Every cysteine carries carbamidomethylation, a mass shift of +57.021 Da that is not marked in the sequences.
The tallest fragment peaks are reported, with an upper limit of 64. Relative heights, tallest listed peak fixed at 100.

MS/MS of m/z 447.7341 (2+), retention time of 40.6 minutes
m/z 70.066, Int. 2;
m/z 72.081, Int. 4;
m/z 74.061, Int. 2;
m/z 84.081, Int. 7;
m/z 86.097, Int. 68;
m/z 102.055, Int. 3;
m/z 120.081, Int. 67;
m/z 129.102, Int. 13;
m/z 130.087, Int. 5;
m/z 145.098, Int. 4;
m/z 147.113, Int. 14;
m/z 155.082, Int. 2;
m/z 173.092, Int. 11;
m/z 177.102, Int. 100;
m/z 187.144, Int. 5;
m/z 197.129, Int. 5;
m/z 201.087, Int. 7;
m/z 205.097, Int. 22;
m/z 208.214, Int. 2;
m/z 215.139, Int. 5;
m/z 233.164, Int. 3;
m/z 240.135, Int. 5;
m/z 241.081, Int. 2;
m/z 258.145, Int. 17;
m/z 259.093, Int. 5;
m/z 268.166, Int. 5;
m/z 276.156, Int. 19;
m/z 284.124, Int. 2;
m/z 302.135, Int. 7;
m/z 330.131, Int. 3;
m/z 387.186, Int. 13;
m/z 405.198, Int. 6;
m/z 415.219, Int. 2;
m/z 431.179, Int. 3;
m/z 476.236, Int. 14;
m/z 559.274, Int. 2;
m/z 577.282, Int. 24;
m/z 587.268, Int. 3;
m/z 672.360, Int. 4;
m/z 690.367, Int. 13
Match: GFLTAEEK
Confidence: firm, 99%
Mods: none; Elemental formula: C40H63N9O14; Calculated mass: 893.4494 Da; Error: +4.7 ppm; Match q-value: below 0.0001; From protein: Hemoglobin subunit beta-A/B (HBB, P07412); Organism: Felis catus
Assignments:
147.113: y(1)
276.156: y(2)
405.198: y(3)
476.236: y(4)
577.282: y(5)
690.367: y(6)
205.097: b(2)
129.102: y(1)-H2O
130.087: y(1)-NH3
258.145: y(2)-H2O
387.186: y(3)-H2O
559.274: y(5)-H2O
672.360: y(6)-H2O
177.102: a(2)
145.098: int TA-CO
155.082: int TA-H2O
173.092: int TA
187.144: int LT-CO
197.129: int LT-H2O
201.087: int AE
215.139: int LT
241.081: int EE-H2O
259.093: int EE
284.124: int TAE-H2O
302.135: int TAE
330.131: int AEE
415.219: int LTAE
431.179: int TAEE
74.061: imm(T)
84.081: imm(K-NH3)
86.097: imm(L/I)
102.055: imm(E)
120.081: imm(F)

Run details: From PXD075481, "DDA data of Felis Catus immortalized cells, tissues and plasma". Organism(s): Felis catus. Conditions of this sample: material: brain tissue; health: healthy. Digestion enzyme: trypsin. Recorded with HCD fragmentation (instrument: Q Exactive HF).